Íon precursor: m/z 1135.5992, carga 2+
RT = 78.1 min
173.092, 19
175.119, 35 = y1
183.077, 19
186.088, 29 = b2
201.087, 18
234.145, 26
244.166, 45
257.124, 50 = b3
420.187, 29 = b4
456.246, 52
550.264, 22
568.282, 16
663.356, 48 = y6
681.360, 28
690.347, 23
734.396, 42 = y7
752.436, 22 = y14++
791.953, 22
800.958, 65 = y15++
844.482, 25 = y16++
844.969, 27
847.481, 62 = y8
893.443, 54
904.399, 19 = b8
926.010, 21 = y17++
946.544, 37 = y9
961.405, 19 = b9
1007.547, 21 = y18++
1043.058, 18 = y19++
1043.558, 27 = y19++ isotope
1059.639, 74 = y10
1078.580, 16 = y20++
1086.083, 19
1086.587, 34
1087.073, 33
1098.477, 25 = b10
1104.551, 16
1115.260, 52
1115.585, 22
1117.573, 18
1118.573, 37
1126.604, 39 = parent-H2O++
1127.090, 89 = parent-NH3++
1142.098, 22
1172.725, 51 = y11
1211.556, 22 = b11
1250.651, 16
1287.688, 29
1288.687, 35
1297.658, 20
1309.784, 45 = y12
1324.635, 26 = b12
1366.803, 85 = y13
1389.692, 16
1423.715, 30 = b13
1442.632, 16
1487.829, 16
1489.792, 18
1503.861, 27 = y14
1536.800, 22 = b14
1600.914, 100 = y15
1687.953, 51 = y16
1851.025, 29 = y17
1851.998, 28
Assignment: NAAYYSPHGHILVLAGFGNLR
Match probability: 99%
Chemical formula: C105H156N30O27
Monoisotopic mass: 2269.1756 Da
Error: +3.6 ppm
Share of listed intensity explained: 61%
Protein: Eukaryotic translation initiation factor 2A (EIF2A, Q9BY44)
Residues: 318-338
Neutral mass: 2269.184 Da

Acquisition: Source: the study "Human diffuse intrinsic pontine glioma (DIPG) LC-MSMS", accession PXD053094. Sample: Homo sapiens. Conditions of this sample: material: anti-Flag immunoprecipitate from whole-cell lysate; extract: Flag affinity pull-down, SDS-PAGE gel bands. The sample was digested using trypsin. Acquired on Q Exactive HF with HCD.